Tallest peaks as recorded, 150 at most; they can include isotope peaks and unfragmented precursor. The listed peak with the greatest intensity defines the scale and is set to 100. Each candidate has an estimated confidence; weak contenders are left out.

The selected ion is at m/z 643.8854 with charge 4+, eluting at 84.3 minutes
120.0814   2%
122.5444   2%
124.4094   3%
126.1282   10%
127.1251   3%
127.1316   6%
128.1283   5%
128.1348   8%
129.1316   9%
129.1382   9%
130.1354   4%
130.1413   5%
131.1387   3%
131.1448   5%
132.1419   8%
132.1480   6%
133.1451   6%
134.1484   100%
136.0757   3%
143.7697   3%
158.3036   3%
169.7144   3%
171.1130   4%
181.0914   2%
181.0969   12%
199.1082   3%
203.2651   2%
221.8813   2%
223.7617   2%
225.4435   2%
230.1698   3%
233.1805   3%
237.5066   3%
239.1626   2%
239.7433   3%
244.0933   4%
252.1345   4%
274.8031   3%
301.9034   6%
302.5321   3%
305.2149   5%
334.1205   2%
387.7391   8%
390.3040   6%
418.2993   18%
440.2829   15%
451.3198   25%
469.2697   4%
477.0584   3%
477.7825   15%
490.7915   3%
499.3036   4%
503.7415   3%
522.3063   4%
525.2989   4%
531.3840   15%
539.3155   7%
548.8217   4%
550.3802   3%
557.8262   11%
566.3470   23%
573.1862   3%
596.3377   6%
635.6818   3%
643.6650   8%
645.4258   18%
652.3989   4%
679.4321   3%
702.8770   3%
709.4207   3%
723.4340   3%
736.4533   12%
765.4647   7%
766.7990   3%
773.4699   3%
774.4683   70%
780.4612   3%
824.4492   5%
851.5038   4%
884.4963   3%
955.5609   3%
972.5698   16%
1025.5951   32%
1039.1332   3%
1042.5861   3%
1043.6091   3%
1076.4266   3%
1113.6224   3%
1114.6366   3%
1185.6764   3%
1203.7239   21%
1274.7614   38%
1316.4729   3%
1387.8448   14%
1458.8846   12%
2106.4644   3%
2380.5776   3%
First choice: [TMTpro]-LAGEVARSPLK[TMTpro]EFDK[TMTpro]
Conf.: near certain
Modifications: a TMTpro tag on the N-terminus, a TMTpro tag on K11 and a TMTpro tag on K15; Elemental formula: C98[13C]21H197N23[15N]6O32; Monoisotopic mass: 2571.5206 Da; Precursor error: -3.2 ppm; Share of listed intensity explained: 51%; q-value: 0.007; Neutral mass: 2571.512 Da; Stretches of unproven order: A2-V5, A6-P9, K11-F13
Ion assignments:
120.0814  immonium F
126.1282  reporter ion
127.1251  reporter ion
127.1316  reporter ion
128.1283  reporter ion
128.1348  reporter ion
129.1316  reporter ion
129.1382  reporter ion
130.1354  reporter ion
130.1413  reporter ion
131.1387  reporter ion
131.1448  reporter ion
132.1419  reporter ion
132.1480  reporter ion
133.1451  reporter ion
134.1484  reporter ion
305.2149  tag ion
390.3040  a1
418.2993  b1
451.3198  y1
566.3470  y2
709.4207  internal K[TMTpro]EF
774.4683  b5
824.4492  y4-H2O
1274.7614  y5
1387.8448  y6

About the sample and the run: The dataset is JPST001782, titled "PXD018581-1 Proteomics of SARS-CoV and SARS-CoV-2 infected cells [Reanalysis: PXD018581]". Conditions of this sample: organism: Homo sapiens; strain: H1299; material: cells. Digestion enzyme: trypsin. Mass spectrometer used: Q Exactive HF-X.